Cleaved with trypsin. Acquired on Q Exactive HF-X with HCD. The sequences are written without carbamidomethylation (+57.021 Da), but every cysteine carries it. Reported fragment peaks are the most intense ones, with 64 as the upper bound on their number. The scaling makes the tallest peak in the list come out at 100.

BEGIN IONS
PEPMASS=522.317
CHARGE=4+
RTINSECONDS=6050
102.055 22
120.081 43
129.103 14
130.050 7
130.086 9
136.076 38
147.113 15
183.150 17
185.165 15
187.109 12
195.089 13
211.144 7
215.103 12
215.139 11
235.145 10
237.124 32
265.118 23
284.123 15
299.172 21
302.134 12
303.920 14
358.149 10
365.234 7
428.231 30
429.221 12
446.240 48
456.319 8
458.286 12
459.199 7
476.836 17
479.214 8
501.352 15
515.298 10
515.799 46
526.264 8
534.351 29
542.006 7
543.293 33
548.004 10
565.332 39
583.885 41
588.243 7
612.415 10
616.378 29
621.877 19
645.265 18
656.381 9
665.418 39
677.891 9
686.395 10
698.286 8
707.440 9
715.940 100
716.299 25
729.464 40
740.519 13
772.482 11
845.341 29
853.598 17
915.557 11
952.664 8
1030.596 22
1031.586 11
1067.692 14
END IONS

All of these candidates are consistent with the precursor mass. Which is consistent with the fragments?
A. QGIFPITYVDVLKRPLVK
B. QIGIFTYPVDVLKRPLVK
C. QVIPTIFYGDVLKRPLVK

A, which is QGIFPITYVDVLKRPLVK.

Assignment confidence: near certain
Interpreted peaks: {"715.940": "y12²⁺", "446.240": "b4", "120.081": "immonium F", "583.885": "y10²⁺", "665.418": "y11²⁺", "136.076": "immonium Y", "543.293": "b5", "237.124": "int(TY-CO)", "428.231": "b4-H2O", "534.351": "y9²⁺", "265.118": "int(TY)", "299.172": "b3", "853.598": "y7", "183.150": "int(PI-CO)", "476.836": "y8²⁺", "147.113": "y1", "1067.692": "y9", "129.103": "y1-H2O", "740.519": "y6", "215.103": "int(VD)", "187.109": "int(VD-CO)", "772.482": "y13²⁺", "215.139": "int(IT)", "612.415": "y5", "515.298": "a5", "656.381": "b6", "130.086": "y1-NH3", "526.264": "b5-NH3", "479.214": "int(TYVD)", "952.664": "y8", "456.319": "y4", "211.144": "int(PI)"}
Probable co-eluting peptide: GHYTEGAELVDSVLDVVRK (4+), giving b2 195.089, b3 358.149, b4 459.199, y4 501.352, b5 588.243, y5 616.378, b6 645.265, b7 716.299, y6 729.464, b8 845.341, y8 915.557, y9 1030.596